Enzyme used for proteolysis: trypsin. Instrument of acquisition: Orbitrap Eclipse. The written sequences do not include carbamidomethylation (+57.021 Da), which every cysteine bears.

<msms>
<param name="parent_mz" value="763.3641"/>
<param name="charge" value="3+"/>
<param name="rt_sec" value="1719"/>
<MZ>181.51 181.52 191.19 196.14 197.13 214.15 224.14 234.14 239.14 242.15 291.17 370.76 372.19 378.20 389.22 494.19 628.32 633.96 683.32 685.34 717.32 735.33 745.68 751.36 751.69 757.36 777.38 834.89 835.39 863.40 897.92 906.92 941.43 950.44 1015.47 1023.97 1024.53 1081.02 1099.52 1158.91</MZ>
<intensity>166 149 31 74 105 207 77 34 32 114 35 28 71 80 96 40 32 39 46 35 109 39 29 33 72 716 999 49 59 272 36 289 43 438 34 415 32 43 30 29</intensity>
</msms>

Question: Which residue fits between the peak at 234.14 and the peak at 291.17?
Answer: It works out to 57.03, which fits glycine (G) (residue mass 57.02).

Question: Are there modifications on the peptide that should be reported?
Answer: The answer is no.

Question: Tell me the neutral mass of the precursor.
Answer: (m/z − 1.00728) × 3 = 2287.070 Da.

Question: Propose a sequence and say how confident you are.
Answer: {"QLFSSGDPSNRPSTSYSVSGSK": "99%"}

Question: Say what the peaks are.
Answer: 234.14: y2, 291.17: y3, 378.20: y4, 239.14: y5^2, 1099.52: y11, 628.32: y12^2, 685.34: y13^2, 777.38: y15^2, 834.89: y16^2, 863.40: y17^2, 906.92: y18^2, 950.44: y19^2, 633.96: y19^3, 1023.97: y20^2, 242.15: b2, 389.22: b3, 735.33: b7, 897.92: y18-H2O^2, 941.43: y19-H2O^2, 224.14: b2-H2O, 372.19: b3-NH3, 717.32: b7-H2O, 214.15: a2, 757.36: parent-H2O^3, 835.39: y16^2 13C